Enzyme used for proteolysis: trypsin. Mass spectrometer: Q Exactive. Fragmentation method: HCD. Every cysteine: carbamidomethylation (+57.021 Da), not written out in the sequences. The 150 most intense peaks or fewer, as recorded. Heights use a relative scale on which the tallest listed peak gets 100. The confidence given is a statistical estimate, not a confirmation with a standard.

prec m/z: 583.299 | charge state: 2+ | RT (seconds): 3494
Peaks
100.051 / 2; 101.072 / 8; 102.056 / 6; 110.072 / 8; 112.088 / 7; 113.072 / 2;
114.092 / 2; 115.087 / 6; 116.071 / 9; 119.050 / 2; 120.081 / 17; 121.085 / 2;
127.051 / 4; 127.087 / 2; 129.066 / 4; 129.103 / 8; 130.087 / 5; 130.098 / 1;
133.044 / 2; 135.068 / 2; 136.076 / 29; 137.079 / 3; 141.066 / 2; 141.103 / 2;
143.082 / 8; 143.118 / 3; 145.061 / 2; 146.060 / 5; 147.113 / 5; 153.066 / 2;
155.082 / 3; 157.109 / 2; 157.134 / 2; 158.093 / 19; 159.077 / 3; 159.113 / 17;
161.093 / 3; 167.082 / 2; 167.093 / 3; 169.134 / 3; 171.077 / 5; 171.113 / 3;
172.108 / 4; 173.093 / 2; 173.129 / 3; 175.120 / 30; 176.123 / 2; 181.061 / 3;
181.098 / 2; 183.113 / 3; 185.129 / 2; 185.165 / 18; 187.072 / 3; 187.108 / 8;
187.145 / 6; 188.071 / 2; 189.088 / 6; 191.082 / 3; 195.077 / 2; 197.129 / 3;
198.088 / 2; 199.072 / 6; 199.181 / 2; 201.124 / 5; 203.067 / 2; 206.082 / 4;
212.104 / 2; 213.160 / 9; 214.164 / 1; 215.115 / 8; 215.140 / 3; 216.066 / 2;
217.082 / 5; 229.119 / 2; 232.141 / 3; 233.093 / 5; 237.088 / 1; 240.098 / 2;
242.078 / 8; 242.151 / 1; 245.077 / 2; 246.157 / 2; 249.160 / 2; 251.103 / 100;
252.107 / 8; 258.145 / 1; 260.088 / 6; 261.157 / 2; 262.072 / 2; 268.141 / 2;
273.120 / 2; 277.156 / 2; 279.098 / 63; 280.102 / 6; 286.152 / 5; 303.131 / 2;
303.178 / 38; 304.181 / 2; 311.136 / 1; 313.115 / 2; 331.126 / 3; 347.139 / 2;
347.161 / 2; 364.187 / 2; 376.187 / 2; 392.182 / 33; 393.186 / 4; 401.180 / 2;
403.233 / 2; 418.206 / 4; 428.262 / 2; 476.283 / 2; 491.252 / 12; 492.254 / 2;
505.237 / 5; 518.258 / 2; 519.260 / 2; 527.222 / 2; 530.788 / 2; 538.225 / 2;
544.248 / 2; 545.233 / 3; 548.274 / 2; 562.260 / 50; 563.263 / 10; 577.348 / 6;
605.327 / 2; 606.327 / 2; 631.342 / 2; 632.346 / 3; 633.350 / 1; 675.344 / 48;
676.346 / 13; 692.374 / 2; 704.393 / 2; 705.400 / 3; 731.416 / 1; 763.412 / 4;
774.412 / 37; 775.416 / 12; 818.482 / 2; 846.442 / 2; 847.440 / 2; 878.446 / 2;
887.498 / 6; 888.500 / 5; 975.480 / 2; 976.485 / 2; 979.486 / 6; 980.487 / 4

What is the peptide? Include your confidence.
{"DYIVIGSDAGR": "good"}

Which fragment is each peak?
251.10 a2, 279.10 b2, 562.26 y6, 675.34 y7, 303.18 y3, 774.41 y8, 392.18 b3, 175.12 y1, 136.08 Imm-Y, 158.09 y1-NH3, 185.17 internal IV-CO, 676.35 y7 M+1, 775.42 y8 M+1, 491.25 b4, 563.26 y6 M+1, 213.16 internal IV, 252.11 a2 M+1, 215.12 y2-NH3, 242.08 internal GSD-H2O, 101.07 internal AG-CO, 112.09 Imm-R-NH3, 280.10 b2 M+1, 887.50 y9, 260.09 internal GSD, 286.15 y3-NH3, 505.24 y5, 888.50 y9 M+1, 393.19 b3 M+1, 127.05 internal GS-H2O, 418.21 y4, 129.07 internal AG, 171.11 internal IG, 187.07 internal DA, 232.14 y2, 545.23 y6-NH3, 143.12 internal IG-CO, 159.08 internal DA-CO, 331.13 internal GSDA, 137.08 Imm-Y M+1, 304.18 y3 M+1, 203.07 internal SD, 544.25 y6-H2O, 492.25 b4 M+1, 249.16 internal YI-CO, 364.19 a3, 176.12 y1 M+1, 145.06 internal GS, 157.11 y1-H2O, 273.12 y6-NH3 2+, 277.16 internal YI, 401.18 y4-NH3, 258.15 internal IGS, 214.16 internal IV M+1